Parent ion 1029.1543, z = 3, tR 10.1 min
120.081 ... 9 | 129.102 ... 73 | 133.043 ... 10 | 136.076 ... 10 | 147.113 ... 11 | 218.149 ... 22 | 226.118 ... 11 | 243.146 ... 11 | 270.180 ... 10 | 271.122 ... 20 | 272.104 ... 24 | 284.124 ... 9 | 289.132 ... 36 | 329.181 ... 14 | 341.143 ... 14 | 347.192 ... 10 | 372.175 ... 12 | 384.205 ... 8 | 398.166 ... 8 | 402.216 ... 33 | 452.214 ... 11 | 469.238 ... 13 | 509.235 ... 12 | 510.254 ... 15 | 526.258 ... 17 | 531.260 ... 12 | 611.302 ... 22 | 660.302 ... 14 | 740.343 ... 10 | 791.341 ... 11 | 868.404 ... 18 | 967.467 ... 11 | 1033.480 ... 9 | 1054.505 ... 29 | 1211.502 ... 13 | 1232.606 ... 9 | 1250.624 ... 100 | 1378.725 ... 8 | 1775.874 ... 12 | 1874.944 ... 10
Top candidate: C(+57.02)KLEEMGFTDVGPENKPVSVQETYEAK
ID confidence: 0.99
Modifications: carbamidomethylation on C1; Chemical formula: C133H209N33O47S2; Calculated mass: 3084.4420 Da; Precursor mass error: -0.3 ppm; Bond coverage: 18 of 26; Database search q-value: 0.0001; Measured neutral mass: 3084.441 Da; Residues the ladder does not order: C1-K2, G7-D10, G12-N15, P17-V18
Matched peaks: imm(F) at 120.081; y1-H2O at 129.102; a1 at 133.043; imm(Y) at 136.076; y1 at 147.113; y2 at 218.149; int NK at 243.146; b2-H2O at 271.122; b2-NH3 at 272.104; int GPE at 284.124; b2 at 289.132; y3-H2O at 329.181; int PEN at 341.143; y3 at 347.192; int LEE at 372.175; b3-H2O at 384.205; int GPEN at 398.166; b3 at 402.216; int PENK at 469.238; y4 at 510.254; b4 at 531.260; y5 at 611.302; b5 at 660.302; y6 at 740.343; b6 at 791.341; y7 at 868.404; y8 at 967.467; y9 at 1054.505; b10 at 1211.502; y11-H2O at 1232.606; y11 at 1250.624; y12 at 1378.725; y16 at 1775.874; y17 at 1874.944

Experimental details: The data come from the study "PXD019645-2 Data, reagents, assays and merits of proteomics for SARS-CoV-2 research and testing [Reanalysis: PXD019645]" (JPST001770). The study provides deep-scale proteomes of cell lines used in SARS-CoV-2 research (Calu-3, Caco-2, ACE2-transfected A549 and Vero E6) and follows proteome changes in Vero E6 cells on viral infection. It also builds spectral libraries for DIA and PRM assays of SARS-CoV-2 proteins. Enzyme used for proteolysis: trypsin. Recorded on Orbitrap Fusion Lumos.